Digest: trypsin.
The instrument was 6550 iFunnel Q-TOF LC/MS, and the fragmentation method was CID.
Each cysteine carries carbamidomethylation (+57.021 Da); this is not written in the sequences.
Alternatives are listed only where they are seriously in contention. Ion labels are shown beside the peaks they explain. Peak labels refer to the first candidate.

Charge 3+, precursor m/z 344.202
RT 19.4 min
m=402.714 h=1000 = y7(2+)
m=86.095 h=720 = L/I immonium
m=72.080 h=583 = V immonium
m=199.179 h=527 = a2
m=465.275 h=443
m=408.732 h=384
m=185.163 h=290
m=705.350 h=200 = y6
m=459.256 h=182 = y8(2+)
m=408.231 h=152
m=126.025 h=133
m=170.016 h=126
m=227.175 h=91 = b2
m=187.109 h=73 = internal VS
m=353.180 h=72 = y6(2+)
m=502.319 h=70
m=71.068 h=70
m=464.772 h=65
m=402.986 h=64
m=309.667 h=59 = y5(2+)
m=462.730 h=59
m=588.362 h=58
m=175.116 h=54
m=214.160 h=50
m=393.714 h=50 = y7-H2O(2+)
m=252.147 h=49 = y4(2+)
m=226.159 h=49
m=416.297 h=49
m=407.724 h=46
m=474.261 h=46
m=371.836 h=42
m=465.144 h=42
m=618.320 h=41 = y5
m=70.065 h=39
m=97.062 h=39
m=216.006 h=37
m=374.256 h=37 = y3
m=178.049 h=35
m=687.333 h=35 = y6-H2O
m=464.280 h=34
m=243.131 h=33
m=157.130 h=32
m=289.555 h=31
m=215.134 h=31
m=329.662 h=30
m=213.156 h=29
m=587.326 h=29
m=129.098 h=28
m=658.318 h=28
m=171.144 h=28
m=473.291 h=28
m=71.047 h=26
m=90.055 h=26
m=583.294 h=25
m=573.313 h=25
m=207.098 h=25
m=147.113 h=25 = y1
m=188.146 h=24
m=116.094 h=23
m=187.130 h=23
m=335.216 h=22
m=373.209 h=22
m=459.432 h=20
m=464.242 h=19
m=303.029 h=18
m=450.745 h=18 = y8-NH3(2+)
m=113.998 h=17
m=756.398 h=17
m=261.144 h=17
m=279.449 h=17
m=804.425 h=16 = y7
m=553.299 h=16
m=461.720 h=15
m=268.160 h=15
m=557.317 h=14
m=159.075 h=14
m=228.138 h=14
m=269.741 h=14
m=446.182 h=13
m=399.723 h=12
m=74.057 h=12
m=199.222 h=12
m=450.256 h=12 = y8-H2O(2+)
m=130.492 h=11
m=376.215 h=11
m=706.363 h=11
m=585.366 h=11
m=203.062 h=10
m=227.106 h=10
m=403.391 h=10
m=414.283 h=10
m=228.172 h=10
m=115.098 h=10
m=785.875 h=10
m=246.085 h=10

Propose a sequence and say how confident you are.
LLVSDEARK (0.99)

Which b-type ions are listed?
b2.